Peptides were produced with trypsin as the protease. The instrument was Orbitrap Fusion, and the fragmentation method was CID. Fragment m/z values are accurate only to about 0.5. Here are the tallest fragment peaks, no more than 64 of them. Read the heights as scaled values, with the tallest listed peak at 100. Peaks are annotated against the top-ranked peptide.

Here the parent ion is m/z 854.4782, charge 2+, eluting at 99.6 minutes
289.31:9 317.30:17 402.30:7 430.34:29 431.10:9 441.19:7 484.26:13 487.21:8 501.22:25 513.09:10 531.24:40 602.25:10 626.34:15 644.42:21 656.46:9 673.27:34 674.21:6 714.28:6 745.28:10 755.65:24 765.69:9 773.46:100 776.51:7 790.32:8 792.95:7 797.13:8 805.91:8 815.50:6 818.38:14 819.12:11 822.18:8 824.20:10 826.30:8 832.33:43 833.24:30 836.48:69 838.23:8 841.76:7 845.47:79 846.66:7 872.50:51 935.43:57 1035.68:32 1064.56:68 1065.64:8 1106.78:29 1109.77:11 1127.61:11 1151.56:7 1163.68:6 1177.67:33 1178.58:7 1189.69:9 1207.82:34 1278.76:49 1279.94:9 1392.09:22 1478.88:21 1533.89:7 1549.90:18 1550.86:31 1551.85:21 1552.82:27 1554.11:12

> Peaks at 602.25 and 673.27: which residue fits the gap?
That is a gap of 71.02, so it matches alanine (A) (residue mass 71.04).

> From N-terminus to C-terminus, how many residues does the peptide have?
14 residues.

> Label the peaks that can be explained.
501.22 is y5; 602.25 is y6 +T; 673.27 is y7 +A; 836.48 is y8 +Y; 935.43 is y9 +V; 1064.56 is y10 +E; 1177.67 is y11 +I; 1278.76 is y12 +T; 430.34 is b2 +[TMT6plex]-SL; 531.24 is b3 +T; 644.42 is b4 +I; 773.46 is b5 +E; 872.50 is b6 +V; 1035.68 is b7 +Y; 1106.78 is b8 +A; 1207.82 is b9 +T; 1533.89 is b13; 484.26 is y5-NH3; 656.46 is y7-NH3; 818.38 is y8-H2O; 626.34 is b4-H2O; 755.65 is b5-H2O; 1189.69 is b9-H2O; 289.31 is a1; 402.30 is a2; 317.30 is y3 or b1; 1392.09 is y13 or b11; 845.47 is parent-H2O++; 674.21 is y7 isotope; 1065.64 is y10 isotope; 1178.58 is y11 isotope; 1279.94 is y12 isotope

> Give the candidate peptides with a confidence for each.
1. [TMT6plex]-SLTIEVYATPSAAR, 0.99